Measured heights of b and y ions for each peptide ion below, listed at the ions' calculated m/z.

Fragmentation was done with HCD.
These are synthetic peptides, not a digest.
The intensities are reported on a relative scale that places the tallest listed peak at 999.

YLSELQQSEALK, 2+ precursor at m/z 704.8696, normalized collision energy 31
147.113	276	y1
260.197	151	y2
277.155	593	b2
331.234	135	y3
338.187	40	y6 2+
364.187	188	b3
458.759	28	y8 2+
460.277	120	y4
493.229	95	b4
523.280	3	y9 2+
547.309	248	y5
566.796	10	y10 2+
606.313	37	b5
623.338	30	y11 2+
675.367	274	y6
734.372	22	b6
803.426	437	y7
916.510	420	y8
1045.552	232	y9
1078.505	3	b9
1132.584	999	y10
1149.542	11	b10
1245.668	104	y11

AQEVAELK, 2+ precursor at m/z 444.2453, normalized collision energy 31
147.113	999	y1
200.103	616	b2
260.197	569	y2
280.176	23	y5 2+
329.146	133	b3
389.239	516	y3
408.727	30	y7 2+
460.277	370	y4
559.345	366	y5
688.388	794	y6
816.446	51	y7

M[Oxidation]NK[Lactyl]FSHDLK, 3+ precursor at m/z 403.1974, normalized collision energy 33
147.113	929	y1
231.604	22	b3 2+
256.645	148	y4 2+
260.197	999	y2
262.086	52	b2
300.161	214	y5 2+
348.655	24	b5 2+
373.695	184	y6 2+
375.224	348	y3
462.202	101	b3
473.753	115	y7 2+
512.283	309	y4
599.315	450	y5
696.302	54	b5
746.383	263	y6

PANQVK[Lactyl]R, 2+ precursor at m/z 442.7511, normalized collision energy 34
169.097	144	b2
175.119	999	y1
283.140	347	b3
375.235	122	y2
411.199	48	b4
474.303	63	y3
602.362	903	y4

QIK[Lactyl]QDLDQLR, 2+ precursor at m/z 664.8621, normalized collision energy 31
175.119	965	y1
242.150	428	b2
288.203	249	y2
416.262	558	y3
442.266	85	b3
521.264	112	b8 2+
531.289	480	y4
644.373	644	y5
685.352	18	b5
759.400	707	y6
887.458	915	y7
1087.574	999	y8

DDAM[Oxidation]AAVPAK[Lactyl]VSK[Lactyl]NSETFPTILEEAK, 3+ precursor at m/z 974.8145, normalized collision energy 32
147.113	599	y1
218.150	329	y2
231.061	87	b2
302.098	160	b3
449.134	325	b4
476.235	375	y4
520.171	746	b5
524.290	117	y9 2+
579.279	47	b11 2+
591.208	802	b6
690.276	317	b7
887.912	475	b16 2+
900.504	999	y8
938.436	86	b17 2+
1047.572	799	y9
1117.083	124	y19 2+
1148.620	290	y10
1277.662	313	y11
1288.625	87	b23 2+
1346.691	118	y24 2+
1364.694	464	y12
1444.699	53	b13
1478.737	206	y13
1765.885	65	y15

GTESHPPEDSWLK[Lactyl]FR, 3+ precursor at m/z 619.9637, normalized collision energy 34
159.076	101	b2
175.119	999	y1
261.655	41	y3 2+
288.119	42	b3
322.187	223	y2
512.210	59	b5
522.303	741	y3
609.263	39	b6
625.314	66	y9 2+
635.388	674	y4
673.841	198	y10 2+
821.467	152	y5
842.386	40	b14 2+
850.407	47	y13 2+
908.499	112	y6
950.385	78	b9
1023.526	51	y7
1037.417	212	b10
1152.568	50	y8
1249.621	95	y9
1346.674	143	y10

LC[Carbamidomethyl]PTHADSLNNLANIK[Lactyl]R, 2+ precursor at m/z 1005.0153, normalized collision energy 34
175.119	564	y1
375.235	178	y2
602.362	241	y4
673.399	271	y5
769.408	396	y13 2+
786.483	153	y6
868.458	365	y15 2+
900.526	170	y7
1014.569	460	y8
1127.653	281	y9
1214.685	753	y10
1329.712	755	y11
1400.749	999	y12
1537.808	215	y13
1638.856	226	y14
1735.909	223	y15